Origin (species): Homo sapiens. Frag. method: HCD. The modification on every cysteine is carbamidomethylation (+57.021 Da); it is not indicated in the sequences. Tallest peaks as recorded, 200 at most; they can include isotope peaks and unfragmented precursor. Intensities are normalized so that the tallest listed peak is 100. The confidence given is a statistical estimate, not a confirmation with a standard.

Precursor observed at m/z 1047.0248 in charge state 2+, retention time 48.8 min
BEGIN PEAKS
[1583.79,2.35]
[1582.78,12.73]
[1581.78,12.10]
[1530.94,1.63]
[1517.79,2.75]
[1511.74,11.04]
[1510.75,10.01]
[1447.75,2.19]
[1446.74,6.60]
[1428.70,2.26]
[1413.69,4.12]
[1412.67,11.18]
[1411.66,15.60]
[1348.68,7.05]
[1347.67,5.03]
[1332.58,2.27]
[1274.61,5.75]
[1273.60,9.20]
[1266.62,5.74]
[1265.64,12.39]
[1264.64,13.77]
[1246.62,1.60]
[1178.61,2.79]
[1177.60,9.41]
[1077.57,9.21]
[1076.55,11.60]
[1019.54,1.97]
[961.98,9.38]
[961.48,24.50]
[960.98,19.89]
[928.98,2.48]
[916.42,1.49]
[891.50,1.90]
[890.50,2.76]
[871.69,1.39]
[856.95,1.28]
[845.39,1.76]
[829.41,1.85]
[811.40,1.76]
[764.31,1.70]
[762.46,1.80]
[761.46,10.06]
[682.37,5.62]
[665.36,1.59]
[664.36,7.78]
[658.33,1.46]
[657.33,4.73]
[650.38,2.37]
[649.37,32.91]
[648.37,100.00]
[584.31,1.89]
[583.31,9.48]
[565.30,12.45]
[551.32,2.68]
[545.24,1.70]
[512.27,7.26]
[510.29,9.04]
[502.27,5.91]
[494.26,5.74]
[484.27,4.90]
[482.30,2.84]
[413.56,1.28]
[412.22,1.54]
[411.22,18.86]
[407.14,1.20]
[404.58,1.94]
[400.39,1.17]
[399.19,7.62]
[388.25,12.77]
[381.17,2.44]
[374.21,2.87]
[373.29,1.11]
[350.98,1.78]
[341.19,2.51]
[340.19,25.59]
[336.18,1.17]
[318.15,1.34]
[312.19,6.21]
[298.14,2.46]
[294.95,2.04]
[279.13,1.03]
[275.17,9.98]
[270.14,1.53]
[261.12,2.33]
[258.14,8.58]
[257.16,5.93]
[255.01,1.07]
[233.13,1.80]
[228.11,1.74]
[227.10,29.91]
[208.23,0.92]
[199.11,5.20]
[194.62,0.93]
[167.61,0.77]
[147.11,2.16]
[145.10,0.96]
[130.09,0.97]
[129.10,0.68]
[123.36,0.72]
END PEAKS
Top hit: TAPEIAVM(ox)STGEEIPYLQK
Posterior probability: 99%
Modified residues: oxidation on M8 | Molecular formula: C92H149N21O32S | Calculated monoisotopic mass: 2092.0398 Da | Bonds covered: 17 of 18 | Source protein: Odontogenic ameloblast-associated protein (ODAM, A1E959) | Species: Homo sapiens | Observed mass: 2092.035 Da | Residues the ladder does not order: T1-A2
Matched peaks: 147.11 -> y1 | 275.17 -> y2 | 388.25 -> y3 | 551.32 -> y4 | 648.37 -> y5 | 761.46 -> y6 | 890.50 -> y7 | 1019.54 -> y8 | 1076.55 -> y9 | 1177.60 -> y10 | 1264.64 -> y11 | 1411.66 -> y12 | 1510.75 -> y13 | 1581.78 -> y14 | 960.98 -> y17^2 | 270.14 -> b3 | 399.19 -> b4 | 512.27 -> b5 | 583.31 -> b6 | 682.37 -> b7 | 829.41 -> b8 | 1332.58 -> b13 | 129.10 -> y1-H2O | 130.09 -> y1-NH3 | 257.16 -> y2-H2O | 258.14 -> y2-NH3 | 1246.62 -> y11-H2O | 1347.67 -> y12-CH4SO | 1446.74 -> y13-CH4SO | 928.98 -> y17-CH4SO^2 | 381.17 -> b4-H2O | 494.26 -> b5-H2O | 565.30 -> b6-H2O | 664.36 -> b7-H2O | 811.40 -> b8-H2O | 145.10 -> a2 | 484.27 -> a5 | 199.11 -> internal-PE-CO | 227.10 -> internal-PE | 233.13 -> internal-PY-CO | 261.12 -> internal-PY | 298.14 -> internal-APE | 318.15 -> internal-AVM(ox) | 340.19 -> internal-PEI | 374.21 -> internal-IPY | 411.22 -> internal-APEI | 502.27 -> internal-PYLQ | 510.29 -> internal-PEIAV | 657.33 -> internal-PEIAVM(ox) | 228.11 -> internal-PE isotope | 341.19 -> internal-PEI isotope | 412.22 -> internal-APEI isotope | 584.31 -> b6 isotope | 649.37 -> y5 isotope | 650.38 -> y5 2nd isotope | 658.33 -> internal-PEIAVM(ox) isotope | 762.46 -> y6 isotope | 891.50 -> y7 isotope | 961.48 -> y17^2 isotope | 961.98 -> y17^2 2nd isotope | 1178.61 -> y10 isotope | 1265.64 -> y11 isotope | 1348.68 -> y12-CH4SO isotope | 1412.67 -> y12 isotope | 1447.75 -> y13-CH4SO isotope | 1582.78 -> y14 isotope | 1583.79 -> y14 2nd isotope